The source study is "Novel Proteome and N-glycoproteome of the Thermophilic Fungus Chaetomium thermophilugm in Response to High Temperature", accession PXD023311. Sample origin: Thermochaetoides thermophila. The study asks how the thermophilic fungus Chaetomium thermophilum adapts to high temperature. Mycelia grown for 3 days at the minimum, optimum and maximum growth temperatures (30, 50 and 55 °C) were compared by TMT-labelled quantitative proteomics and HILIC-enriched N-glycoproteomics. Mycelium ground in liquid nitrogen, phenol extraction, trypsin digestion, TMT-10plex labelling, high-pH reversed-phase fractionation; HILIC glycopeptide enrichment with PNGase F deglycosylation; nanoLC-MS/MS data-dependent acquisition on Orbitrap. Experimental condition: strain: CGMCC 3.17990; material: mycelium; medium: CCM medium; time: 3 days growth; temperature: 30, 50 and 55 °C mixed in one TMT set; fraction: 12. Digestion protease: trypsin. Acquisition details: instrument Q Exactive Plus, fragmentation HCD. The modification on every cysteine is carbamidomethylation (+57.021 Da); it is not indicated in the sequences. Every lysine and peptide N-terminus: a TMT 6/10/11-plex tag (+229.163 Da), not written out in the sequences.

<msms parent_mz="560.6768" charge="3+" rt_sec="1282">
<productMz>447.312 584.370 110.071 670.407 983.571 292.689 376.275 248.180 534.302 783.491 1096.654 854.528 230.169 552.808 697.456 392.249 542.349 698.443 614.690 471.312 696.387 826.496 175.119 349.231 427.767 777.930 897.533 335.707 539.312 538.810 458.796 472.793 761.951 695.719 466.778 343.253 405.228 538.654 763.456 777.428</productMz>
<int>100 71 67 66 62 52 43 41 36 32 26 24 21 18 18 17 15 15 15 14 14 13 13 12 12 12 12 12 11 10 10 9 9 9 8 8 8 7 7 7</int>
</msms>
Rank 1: LQAQLAELHAK
Reliability: near certain
Modifications: only the fixed ones | Chemical formula: C70[13C]8H132N18[15N]2O20 | Precursor error: -3.0 ppm | Intensity explained: 69% | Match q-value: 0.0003 | Protein match: Kinetochore protein Spc24 (CTHT_0030010, G0S8I5)
Assignments:
447.31 y2
584.37 y3
110.07 imm H
670.41 b4
983.57 b7
292.69 y3^2
376.28 y1
783.49 b5
1096.65 b8
854.53 b6
230.17 cleaved tag
697.46 y4
542.35 b3
471.31 b2
826.50 y5
349.23 y4^2
897.53 y6
343.25 b1